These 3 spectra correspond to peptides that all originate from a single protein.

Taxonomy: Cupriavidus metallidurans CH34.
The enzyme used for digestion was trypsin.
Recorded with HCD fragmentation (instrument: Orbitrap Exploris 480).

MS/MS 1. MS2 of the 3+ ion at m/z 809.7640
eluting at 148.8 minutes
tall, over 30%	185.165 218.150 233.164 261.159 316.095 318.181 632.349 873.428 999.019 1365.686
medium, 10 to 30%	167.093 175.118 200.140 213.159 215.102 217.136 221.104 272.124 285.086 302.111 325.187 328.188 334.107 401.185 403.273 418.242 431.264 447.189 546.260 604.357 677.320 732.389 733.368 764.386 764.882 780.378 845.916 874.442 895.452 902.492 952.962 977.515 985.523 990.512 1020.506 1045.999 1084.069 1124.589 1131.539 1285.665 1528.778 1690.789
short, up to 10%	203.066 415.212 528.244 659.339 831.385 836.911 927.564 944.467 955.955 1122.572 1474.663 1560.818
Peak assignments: 175.12 [y1], 418.24 [y4], 677.32 [y7], 873.43 [y9], 1020.51 [y10], 1365.69 [y13], 780.38 [y14++], 836.91 [y15++], 999.02 [y18++], 1084.07 [y20++], 261.16 [b2], 318.18 [b3], 431.26 [b4], 990.51 [y18-NH3++], 233.16 [a2], 325.19 [int(PLN)], 632.35 [int(PLNLH(+57.02))]
Best hit: FLGIPLNLH(+57.02)PTFFPVSGDTAAR, 90%

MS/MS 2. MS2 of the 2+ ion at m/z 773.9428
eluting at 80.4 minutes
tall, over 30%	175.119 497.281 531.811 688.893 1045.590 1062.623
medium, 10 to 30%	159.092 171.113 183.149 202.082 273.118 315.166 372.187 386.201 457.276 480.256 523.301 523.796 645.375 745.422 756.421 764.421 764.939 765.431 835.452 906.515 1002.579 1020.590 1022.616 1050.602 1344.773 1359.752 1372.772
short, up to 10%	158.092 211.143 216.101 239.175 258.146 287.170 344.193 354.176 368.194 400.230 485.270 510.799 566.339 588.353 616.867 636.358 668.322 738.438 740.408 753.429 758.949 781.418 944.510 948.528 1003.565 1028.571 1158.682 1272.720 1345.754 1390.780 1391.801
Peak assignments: 175.12 [y1], 400.23 [y3], 497.28 [y4], 1062.62 [y9], 531.81 [y9++], 588.35 [y10++], 616.87 [y11++], 645.38 [y12++], 688.89 [y13++], 171.11 [b2], 258.15 [b3], 315.17 [b4], 372.19 [b5], 485.27 [b6], 1050.60 [b11], 1372.77 [b14], 158.09 [y1-NH3], 480.26 [y4-NH3], 636.36 [y5-NH3], 764.42 [y6-NH3], 835.45 [y7-NH3], 948.53 [y8-NH3], 1045.59 [y9-NH3], 523.30 [y9-NH3++], 1158.68 [y10-NH3], 1272.72 [y12-NH3], 1359.75 [y13-NH3], 354.18 [b5-H2O], 287.17 [a4], 344.19 [a5], 457.28 [a6], 1022.62 [a11], 1344.77 [a14], 764.94 [precursor-H2O++], 765.43 [precursor-NH3++], 183.15 [int(LP-CO)], 202.08 [int(SGG)], 211.14 [int(LP)], 566.34 [int(PLAQR)]
Best hit: AVSGGLPLAQRPPQR, 99%

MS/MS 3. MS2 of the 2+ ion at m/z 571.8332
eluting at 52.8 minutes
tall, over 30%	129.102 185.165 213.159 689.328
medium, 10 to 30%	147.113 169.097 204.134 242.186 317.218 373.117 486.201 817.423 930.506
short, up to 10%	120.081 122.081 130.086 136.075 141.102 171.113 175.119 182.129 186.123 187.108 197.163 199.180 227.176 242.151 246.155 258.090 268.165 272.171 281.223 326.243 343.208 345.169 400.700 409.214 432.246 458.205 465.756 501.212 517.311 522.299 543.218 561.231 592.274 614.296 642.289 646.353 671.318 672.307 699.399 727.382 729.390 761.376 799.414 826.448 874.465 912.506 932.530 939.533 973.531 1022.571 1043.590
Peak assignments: 147.11 [y1], 204.13 [y2], 317.22 [y3], 432.25 [y4], 592.27 [y5], 689.33 [y6], 345.17 [y6++], 817.42 [y7], 409.21 [y7++], 930.51 [y8], 465.76 [y8++], 1043.59 [y9], 522.30 [y9++], 213.16 [b2], 326.24 [b3], 826.45 [b7], 939.53 [b8], 129.10 [y1-H2O], 130.09 [y1-NH3], 186.12 [y2-H2O], 187.11 [y2-NH3], 671.32 [y6-H2O], 672.31 [y6-NH3], 799.41 [y7-H2O], 400.70 [y7-NH3++], 185.17 [a2], 171.11 [int(IG)], 199.18 [int(LL-CO)], 227.18 [int(LL)], 242.19 [int(LK)], 258.09 [int(PC(+57.02))], 373.12 [int(PC(+57.02)D)], 486.20 [int(PC(+57.02)DI)], 501.21 [int(KPC(+57.02)D)], 543.22 [int(PC(+57.02)DIG)]
Best hit: VLLKPC(+57.02)DIGK, 99%

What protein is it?
2-hydroxychromene-2-carboxylate isomerase (Rmet_2968, Q1LJ35).

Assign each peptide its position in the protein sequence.
VLLKPCDIGK (34-43), AVSGGLPLAQRPPQR (46-60), FLGIPLNLHPTFFPVSGDTAAR (74-95).

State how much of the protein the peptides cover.
They cover 47 of 201 residues (23%).